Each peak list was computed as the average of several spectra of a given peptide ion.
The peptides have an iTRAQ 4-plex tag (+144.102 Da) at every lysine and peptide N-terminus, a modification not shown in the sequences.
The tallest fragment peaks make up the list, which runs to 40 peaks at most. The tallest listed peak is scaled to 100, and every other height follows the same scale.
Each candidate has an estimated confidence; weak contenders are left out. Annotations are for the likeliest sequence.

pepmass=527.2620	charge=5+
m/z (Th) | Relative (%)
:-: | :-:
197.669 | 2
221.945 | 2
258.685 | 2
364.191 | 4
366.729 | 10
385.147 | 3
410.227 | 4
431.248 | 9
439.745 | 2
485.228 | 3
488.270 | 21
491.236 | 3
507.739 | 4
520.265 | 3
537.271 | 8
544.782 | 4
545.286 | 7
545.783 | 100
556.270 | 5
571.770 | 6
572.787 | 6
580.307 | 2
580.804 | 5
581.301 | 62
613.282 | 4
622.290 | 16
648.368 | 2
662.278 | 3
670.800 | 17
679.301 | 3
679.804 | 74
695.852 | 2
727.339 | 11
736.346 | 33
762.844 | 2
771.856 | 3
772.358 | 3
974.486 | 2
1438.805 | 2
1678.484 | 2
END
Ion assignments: 385.147 = y3, 507.739 = y7^2, 571.770 = y8^2, 622.290 = y9^2, 679.804 = y10^2, 736.346 = y11^2, 491.236 = y11^3, 366.729 = b4^2, 431.248 = b5^2, 488.270 = b6^2, 545.783 = b7^2, 581.301 = b8^2, 613.282 = y9-18^2, 670.800 = y10-18^2, 727.339 = y11-18^2, 537.271 = b7-17^2, 572.787 = b8-17^2
Hits:
1) KVTDENDAIDTQNKNEHND: 0.99
Modifications: only the fixed ones
Explained intensity: 85%
Residues the ladder does not order: K1-D4, N13-E16, H17-D19

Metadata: The origin of the sample is Plasmodium falciparum. Fragmentation method: HCD.